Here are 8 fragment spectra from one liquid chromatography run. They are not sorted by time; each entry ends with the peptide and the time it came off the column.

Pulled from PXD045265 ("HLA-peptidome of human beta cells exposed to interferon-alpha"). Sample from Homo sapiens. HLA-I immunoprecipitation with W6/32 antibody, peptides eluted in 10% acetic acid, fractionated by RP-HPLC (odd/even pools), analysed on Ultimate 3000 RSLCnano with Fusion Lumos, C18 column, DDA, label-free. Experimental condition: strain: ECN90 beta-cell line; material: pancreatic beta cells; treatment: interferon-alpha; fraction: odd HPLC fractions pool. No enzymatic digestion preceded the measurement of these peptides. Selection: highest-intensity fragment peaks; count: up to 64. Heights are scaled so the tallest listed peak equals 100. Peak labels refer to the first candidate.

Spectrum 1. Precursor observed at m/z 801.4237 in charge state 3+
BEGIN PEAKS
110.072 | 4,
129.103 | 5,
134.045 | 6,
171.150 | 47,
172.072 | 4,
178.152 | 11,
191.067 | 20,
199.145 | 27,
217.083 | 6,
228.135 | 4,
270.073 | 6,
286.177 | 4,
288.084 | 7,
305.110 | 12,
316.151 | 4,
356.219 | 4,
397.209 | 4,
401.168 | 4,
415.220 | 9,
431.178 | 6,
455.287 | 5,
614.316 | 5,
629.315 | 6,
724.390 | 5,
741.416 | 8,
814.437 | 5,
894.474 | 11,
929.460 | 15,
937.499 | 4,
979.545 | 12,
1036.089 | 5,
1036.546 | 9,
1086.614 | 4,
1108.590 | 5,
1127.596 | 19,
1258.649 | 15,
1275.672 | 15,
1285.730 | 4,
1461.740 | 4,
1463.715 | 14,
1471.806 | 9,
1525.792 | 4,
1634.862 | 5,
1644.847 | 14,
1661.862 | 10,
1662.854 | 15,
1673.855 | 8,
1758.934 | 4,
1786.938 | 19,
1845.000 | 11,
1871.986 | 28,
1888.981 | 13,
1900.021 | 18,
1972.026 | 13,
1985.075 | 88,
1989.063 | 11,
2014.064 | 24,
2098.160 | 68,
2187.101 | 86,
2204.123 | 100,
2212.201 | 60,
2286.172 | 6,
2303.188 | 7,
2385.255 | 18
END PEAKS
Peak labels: 134.045 -> y1 +D; 191.067 -> y2 +G; 305.110 -> y3 +N; 741.416 -> y7; 1036.546 -> y10 +ASH; 1275.672 -> y13 +PAA; 1461.740 -> y15 +AD; 1888.981 -> y19; 2204.123 -> y22 +SEV; 2303.188 -> y23 +V; 199.145 -> b2 +VV; 286.177 -> b3 +S; 415.220 -> b4 +E; 629.315 -> b6 +VD; 1127.596 -> b11; 1661.862 -> b17; 1871.986 -> b19 +PL; 1985.075 -> b20 +L; 2098.160 -> b21 +L; 2212.201 -> b22 +N; 288.084 -> y3-NH3; 401.168 -> y4-NH3; 1258.649 -> y13-NH3; 2187.101 -> y22-NH3; 2286.172 -> y23-NH3; 397.209 -> b4-H2O; 724.390 -> b7-H2O; 171.150 -> a2; 172.072 -> internal-NG; 217.083 -> internal-SE; 228.135 -> internal-LN; 316.151 -> internal-VSE; 431.178 -> internal-SEVD; 110.072 -> imm. H; 1662.854 -> b17 iso1
Ranking: {"VVSEVDIAKADPAAASHPLLLNGD": "99%"}
Eluted at 68.1 min

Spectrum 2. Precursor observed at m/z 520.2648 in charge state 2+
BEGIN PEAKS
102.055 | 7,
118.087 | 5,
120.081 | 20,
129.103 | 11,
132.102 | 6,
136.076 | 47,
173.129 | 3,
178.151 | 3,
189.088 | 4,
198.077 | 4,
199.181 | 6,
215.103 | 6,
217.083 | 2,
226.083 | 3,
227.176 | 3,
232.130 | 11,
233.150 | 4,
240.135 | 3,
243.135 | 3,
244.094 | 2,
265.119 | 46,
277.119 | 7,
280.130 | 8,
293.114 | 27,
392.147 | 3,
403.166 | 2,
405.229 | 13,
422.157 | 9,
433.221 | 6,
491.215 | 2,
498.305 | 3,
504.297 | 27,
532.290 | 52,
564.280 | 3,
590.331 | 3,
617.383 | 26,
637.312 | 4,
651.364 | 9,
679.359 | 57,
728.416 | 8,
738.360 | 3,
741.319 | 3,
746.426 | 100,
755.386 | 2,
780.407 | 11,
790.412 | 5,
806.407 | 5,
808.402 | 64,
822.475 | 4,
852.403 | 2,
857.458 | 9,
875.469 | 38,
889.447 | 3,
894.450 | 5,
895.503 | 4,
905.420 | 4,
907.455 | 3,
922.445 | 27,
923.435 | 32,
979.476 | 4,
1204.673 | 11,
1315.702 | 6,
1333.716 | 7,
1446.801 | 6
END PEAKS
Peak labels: 118.087 -> y1 +V; 232.130 -> y2 +N; 433.221 -> b3 +REF; 532.290 -> b4 +V; 679.359 -> b5 +F; 808.402 -> b6 +E; 922.445 -> b7 +N; 215.103 -> y2-NH3; 491.215 -> y4-NH3; 905.420 -> b7-NH3; 405.229 -> a3; 504.297 -> a4; 651.364 -> a5; 780.407 -> a6; 894.450 -> a7; 102.055 -> imm. E; 120.081 -> imm. F
Ranking: {"REFVFENV": "99%"}
Eluted at 60.0 min

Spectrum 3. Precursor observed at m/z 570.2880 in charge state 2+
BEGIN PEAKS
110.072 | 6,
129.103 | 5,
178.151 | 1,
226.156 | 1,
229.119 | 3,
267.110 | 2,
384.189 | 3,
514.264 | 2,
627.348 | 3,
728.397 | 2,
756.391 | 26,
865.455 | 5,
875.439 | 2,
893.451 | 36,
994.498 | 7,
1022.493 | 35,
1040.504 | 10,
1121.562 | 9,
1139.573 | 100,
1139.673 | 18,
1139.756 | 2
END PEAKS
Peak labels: 384.189 -> y3 +HEV; 514.264 -> b4; 627.348 -> b5 +L; 756.391 -> b6 +E; 893.451 -> b7 +H; 1022.493 -> b8 +E; 229.119 -> y2-H2O; 875.439 -> b7-H2O; 728.397 -> a6; 865.455 -> a7; 994.498 -> a8; 1139.573 -> parent; 267.110 -> internal-EH; 110.072 -> imm. H
Ranking: {"REVELEHEV": "99%"}
Eluted at 36.0 min

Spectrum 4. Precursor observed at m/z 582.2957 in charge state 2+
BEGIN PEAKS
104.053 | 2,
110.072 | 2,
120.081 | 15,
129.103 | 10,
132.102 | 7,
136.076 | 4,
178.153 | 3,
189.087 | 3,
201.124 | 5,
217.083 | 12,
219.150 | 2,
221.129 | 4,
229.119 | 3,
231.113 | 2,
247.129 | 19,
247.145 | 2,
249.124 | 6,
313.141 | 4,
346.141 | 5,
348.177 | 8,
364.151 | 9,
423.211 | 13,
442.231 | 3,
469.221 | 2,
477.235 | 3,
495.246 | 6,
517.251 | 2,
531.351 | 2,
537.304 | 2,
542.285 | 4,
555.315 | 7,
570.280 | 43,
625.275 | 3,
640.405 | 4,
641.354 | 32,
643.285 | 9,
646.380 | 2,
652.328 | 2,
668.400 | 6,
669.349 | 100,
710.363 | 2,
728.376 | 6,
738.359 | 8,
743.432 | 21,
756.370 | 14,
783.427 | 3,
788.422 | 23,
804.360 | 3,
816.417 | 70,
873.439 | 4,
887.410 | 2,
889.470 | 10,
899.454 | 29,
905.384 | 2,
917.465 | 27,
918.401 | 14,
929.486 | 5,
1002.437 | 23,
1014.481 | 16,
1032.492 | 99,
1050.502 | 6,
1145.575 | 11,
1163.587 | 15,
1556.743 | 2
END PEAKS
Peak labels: 132.102 -> y1 +I; 247.129 -> y2 +D; 348.177 -> y3 +T; 495.246 -> y4 +F; 423.211 -> b3 +REH; 570.280 -> b4 +F; 669.349 -> b5 +V; 816.417 -> b6 +F; 917.465 -> b7 +T; 1032.492 -> b8 +D; 229.119 -> y2-H2O; 477.235 -> y4-H2O; 652.328 -> b5-NH3; 899.454 -> b7-H2O; 1014.481 -> b8-H2O; 542.285 -> a4; 641.354 -> a5; 788.422 -> a6; 889.470 -> a7; 1163.587 -> parent; 189.087 -> internal-TD-CO; 217.083 -> internal-TD; 219.150 -> internal-FV-CO; 221.129 -> internal-FT-CO; 231.113 -> internal-FT-H2O; 247.145 -> internal-FV; 249.124 -> internal-FT; 346.141 -> internal-FTD-H2O; 364.151 -> internal-FTD; 110.072 -> imm. H; 120.081 -> imm. F
Ranking: {"REHFVFTDI": "99%"}
Eluted at 57.5 min

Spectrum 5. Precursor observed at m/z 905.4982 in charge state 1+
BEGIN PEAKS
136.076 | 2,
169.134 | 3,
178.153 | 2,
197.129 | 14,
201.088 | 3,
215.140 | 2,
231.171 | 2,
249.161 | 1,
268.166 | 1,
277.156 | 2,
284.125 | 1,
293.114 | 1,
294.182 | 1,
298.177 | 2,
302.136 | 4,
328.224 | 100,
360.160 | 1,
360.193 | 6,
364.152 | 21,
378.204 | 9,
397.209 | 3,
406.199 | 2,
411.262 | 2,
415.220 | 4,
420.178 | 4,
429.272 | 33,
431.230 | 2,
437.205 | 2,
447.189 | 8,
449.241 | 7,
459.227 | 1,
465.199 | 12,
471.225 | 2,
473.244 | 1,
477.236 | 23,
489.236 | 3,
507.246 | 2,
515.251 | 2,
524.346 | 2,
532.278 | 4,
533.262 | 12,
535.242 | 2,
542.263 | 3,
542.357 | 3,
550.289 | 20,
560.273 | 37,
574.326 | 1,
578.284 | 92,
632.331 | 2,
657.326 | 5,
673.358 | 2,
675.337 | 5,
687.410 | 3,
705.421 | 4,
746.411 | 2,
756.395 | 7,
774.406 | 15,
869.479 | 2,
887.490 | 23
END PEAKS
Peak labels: 231.171 -> y2 +VL; 328.224 -> y3 +P; 429.272 -> y4 +T; 542.357 -> y5 +L; 705.421 -> y6 +Y; 201.088 -> b2 +AE; 364.152 -> b3 +Y; 477.236 -> b4 +L; 578.284 -> b5 +T; 675.337 -> b6 +P; 774.406 -> b7 +V; 411.262 -> y4-H2O; 524.346 -> y5-H2O; 687.410 -> y6-H2O; 459.227 -> b4-H2O; 560.273 -> b5-H2O; 657.326 -> b6-H2O; 756.395 -> b7-H2O; 449.241 -> a4; 550.289 -> a5; 746.411 -> a7; 887.490 -> parent-H2O; 169.134 -> internal-PV-CO; 197.129 -> internal-PV; 215.140 -> internal-LT; 249.161 -> internal-YL-CO; 277.156 -> internal-YL; 293.114 -> internal-EY; 298.177 -> internal-TPV; 360.193 -> internal-YLT-H2O; 378.204 -> internal-YLT; 406.199 -> internal-EYL; 507.246 -> internal-EYLT; 136.076 -> imm. Y
Ranking: {"AEYLTPVL": "99%"}
Eluted at 78.5 min

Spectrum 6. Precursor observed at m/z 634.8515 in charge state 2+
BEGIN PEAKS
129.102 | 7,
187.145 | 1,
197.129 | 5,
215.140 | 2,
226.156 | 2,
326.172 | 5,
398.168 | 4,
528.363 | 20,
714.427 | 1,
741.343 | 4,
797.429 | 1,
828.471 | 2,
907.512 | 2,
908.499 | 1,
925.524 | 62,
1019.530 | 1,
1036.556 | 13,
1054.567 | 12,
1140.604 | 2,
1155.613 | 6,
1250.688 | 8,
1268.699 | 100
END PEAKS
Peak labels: 528.363 -> y4; 714.427 -> y6 +AD; 828.471 -> y7 +N; 925.524 -> y8 +P; 1054.567 -> y9 +E; 1155.613 -> y10 +T; 215.140 -> b2 +LT; 741.343 -> b7; 129.102 -> y1-H2O; 907.512 -> y8-H2O; 908.499 -> y8-NH3; 1036.556 -> y9-H2O; 197.129 -> b2-H2O; 326.172 -> b3-H2O; 187.145 -> a2; 1268.699 -> parent; 398.168 -> internal-PNAD
Ranking: {"LTEPNADPRKK": "99%"}
Eluted at 26.0 min

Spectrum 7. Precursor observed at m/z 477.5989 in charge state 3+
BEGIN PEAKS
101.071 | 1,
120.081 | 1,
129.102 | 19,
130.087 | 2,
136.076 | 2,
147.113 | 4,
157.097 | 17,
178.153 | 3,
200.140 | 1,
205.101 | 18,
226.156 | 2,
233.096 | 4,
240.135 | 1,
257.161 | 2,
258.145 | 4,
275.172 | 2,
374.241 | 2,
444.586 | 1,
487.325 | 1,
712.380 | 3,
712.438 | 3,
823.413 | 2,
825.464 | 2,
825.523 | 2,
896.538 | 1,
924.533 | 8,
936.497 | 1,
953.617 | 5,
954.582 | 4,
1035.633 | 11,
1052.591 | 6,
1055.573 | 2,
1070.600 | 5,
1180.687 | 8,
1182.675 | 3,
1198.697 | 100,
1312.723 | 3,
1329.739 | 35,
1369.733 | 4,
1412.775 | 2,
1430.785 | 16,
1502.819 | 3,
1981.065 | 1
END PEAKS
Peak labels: 147.113 -> y1 +K; 275.172 -> y2 +Q; 374.241 -> y3 +V; 487.325 -> y4 +I; 1035.633 -> y8; 1198.697 -> y9 +Y; 1329.739 -> y10 +M; 233.096 -> b2 +TM; 129.102 -> y1-H2O; 130.087 -> y1-NH3; 257.161 -> y2-H2O; 258.145 -> y2-NH3; 1180.687 -> y9-H2O; 1312.723 -> y10-NH3; 205.101 -> a2; 1430.785 -> parent; 101.071 -> imm. Q; 136.076 -> imm. Y
Ranking: {"TMYTRYKIVQK": "99%"}
Eluted at 33.4 min

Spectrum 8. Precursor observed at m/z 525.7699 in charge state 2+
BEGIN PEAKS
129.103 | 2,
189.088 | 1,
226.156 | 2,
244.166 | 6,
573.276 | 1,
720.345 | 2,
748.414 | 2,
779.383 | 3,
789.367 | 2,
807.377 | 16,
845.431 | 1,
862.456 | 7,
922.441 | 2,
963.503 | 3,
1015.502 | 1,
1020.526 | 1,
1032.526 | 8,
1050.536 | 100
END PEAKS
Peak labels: 244.166 -> y2 +PK; 748.414 -> y6; 862.456 -> y7 +N; 963.503 -> y8 +T; 189.088 -> b2 +ST; 573.276 -> b5 +NNR; 720.345 -> b6 +F; 807.377 -> b7 +S; 129.103 -> y1-H2O; 226.156 -> y2-H2O; 845.431 -> y7-NH3; 789.367 -> b7-H2O; 779.383 -> a7; 1050.536 -> parent
Ranking: {"STNNRFSPK": "99%"}
Eluted at 24.3 min